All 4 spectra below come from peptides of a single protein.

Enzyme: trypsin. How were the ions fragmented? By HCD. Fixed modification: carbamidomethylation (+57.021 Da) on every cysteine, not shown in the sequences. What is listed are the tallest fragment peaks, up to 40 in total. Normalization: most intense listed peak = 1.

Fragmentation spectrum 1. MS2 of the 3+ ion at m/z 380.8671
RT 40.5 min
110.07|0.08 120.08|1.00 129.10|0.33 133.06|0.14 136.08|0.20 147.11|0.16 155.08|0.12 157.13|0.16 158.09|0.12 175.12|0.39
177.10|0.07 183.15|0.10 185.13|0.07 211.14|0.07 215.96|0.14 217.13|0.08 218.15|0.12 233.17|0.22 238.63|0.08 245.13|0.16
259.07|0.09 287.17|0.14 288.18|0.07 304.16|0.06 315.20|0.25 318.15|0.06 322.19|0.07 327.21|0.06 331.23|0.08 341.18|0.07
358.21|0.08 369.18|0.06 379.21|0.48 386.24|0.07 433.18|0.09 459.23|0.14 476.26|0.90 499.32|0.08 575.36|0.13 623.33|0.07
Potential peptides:
1. LKEM[+15.9949]FPGFR 0.98
Interpreted peaks:
immonium F: 120.08
internal-PG: 155.08
y1-NH3: 158.09
y1: 175.12
internal-FP-CO: 217.13
y4^2: 238.63
internal-FP: 245.13
y2: 322.19
y3: 379.21
y4-NH3: 459.23
y4: 476.26
y5: 623.33

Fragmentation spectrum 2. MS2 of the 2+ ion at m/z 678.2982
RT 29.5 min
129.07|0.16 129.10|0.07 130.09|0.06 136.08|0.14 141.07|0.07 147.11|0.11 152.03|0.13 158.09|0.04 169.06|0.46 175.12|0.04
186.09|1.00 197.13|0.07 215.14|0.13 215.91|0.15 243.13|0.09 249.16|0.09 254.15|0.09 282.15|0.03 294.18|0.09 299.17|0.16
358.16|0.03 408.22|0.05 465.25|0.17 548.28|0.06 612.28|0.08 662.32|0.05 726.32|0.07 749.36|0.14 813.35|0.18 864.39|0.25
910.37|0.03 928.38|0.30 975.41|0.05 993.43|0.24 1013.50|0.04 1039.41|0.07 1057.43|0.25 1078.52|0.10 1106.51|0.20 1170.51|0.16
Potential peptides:
1. GQLEDSNM[+15.9949]GNFK 0.99
Interpreted peaks:
y1-H2O: 129.10
y1-NH3: 130.09
y1: 147.11
a2: 158.09
b2-NH3: 169.06
b2: 186.09
internal-LE-CO: 215.14
internal-LE: 243.13
b3-NH3: 282.15
y2: 294.18
b3: 299.17
internal-LED: 358.16
y3: 408.22
y4: 465.25
y5-CH4SO: 548.28
y5: 612.28
y6-CH4SO: 662.32
y6: 726.32
y7-CH4SO: 749.36
y7: 813.35
y8-CH4SO: 864.39
y8-H2O: 910.37
y8: 928.38
y9-CH4SO: 993.43
y9-H2O: 1039.41
y9: 1057.43
y10-CH4SO: 1106.51
y10: 1170.51

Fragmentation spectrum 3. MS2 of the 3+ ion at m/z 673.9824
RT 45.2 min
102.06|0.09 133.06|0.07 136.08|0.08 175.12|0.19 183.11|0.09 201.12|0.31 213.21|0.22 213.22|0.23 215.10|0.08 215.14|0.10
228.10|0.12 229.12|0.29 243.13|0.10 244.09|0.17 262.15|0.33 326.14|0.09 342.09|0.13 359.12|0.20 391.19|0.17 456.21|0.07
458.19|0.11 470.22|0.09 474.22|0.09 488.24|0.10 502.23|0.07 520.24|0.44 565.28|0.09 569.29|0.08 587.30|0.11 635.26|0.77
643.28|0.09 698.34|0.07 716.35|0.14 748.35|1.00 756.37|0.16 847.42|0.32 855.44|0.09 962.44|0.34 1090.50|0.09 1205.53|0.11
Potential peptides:
1. VESSALEVDQDVLDEESR 0.99
Interpreted peaks:
immonium E: 102.06
y1: 175.12
a2: 201.12
internal-VD: 215.10
internal-LE-CO: 215.14
b2: 229.12
internal-LE: 243.13
internal-DQ: 244.09
y2: 262.15
internal-DQD: 359.12
y3: 391.19
b5-H2O: 456.21
internal-VDQD: 458.19
b5: 474.22
y4-H2O: 502.23
y4: 520.24
b6-H2O: 569.29
b6: 587.30
y5: 635.26
b7-H2O: 698.34
b7: 716.35
y6: 748.35
y7: 847.42
y8: 962.44
y9: 1090.50
y10: 1205.53

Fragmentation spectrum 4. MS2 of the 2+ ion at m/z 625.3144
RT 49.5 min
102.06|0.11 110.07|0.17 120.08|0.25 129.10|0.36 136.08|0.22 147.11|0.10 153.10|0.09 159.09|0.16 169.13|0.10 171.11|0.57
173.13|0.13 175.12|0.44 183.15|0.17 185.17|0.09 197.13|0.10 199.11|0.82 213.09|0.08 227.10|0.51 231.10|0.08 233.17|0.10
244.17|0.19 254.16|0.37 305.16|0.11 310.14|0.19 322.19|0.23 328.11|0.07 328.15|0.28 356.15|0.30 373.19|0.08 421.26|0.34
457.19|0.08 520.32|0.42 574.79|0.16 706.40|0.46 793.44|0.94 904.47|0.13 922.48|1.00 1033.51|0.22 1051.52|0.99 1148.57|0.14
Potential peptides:
1. TPEESWVVFR 0.99
Interpreted peaks:
immonium E: 102.06
immonium F: 120.08
immonium W: 159.09
a2: 171.11
y1: 175.12
b2: 199.11
internal-PE: 227.10
y2-NH3: 305.16
b3-H2O: 310.14
y2: 322.19
b3: 328.15
internal-PEE: 356.15
internal-SWV: 373.19
y3: 421.26
b4: 457.19
y4: 520.32
y9^2: 574.79
y5: 706.40
y6: 793.44
y7-H2O: 904.47
y7: 922.48
y8-H2O: 1033.51
y8: 1051.52
y9: 1148.57

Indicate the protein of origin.
Sorting nexin-16 (SNX16, P57768, Homo sapiens).

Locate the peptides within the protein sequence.
GQLEDSNMGNFK (42-53), TPEESWVVFR (134-143), LKEMFPGFR (155-163), VESSALEVDQDVLDEESR (296-313).

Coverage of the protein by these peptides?
14% of the sequence (49 out of 344 residues).